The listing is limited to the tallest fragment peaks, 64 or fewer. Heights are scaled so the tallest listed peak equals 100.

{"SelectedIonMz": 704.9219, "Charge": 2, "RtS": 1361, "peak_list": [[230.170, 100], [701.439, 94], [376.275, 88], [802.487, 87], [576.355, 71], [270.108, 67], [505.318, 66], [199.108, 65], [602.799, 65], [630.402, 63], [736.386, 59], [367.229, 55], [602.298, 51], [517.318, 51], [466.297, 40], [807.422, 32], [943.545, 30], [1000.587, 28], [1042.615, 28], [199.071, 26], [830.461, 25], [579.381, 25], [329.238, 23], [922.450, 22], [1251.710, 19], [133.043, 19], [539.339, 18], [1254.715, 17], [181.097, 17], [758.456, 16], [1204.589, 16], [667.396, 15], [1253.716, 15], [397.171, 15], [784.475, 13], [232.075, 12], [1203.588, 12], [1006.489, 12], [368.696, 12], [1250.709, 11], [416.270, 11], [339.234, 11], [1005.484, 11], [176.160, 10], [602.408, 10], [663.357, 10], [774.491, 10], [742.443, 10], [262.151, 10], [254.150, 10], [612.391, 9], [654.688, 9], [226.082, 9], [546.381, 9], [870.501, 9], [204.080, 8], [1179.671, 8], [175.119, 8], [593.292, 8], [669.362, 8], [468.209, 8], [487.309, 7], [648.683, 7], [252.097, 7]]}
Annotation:
whole tag	230.170
a(1)	339.234
b(1)	367.229
y(1)	376.275
b(2)	466.297
y(2)	539.339
b(3)	579.381
y(3)	667.396
b(4)	742.443
y(4)	830.461
b(5)	870.501
y(5)	943.545
y(6)	1042.615
Best hit: [+229.1629]-HVLYQYK[+229.1629]
ID confidence: very strong, 99%
Modifications: a TMT 6/10/11-plex tag on the N-terminus and a TMT 6/10/11-plex tag on K7
Intensity explained: 26%
Source protein: Uncharacterized protein (DQK91_02230, A0A6P1ZN31)
Protein positions: 65-71

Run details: Origin (species): Oceanidesulfovibrio marinus. Sample details: run type: fraction series; strain: CS1; material: cells. Digestion protease: trypsin. Run on Q Exactive Plus, fragmented with HCD.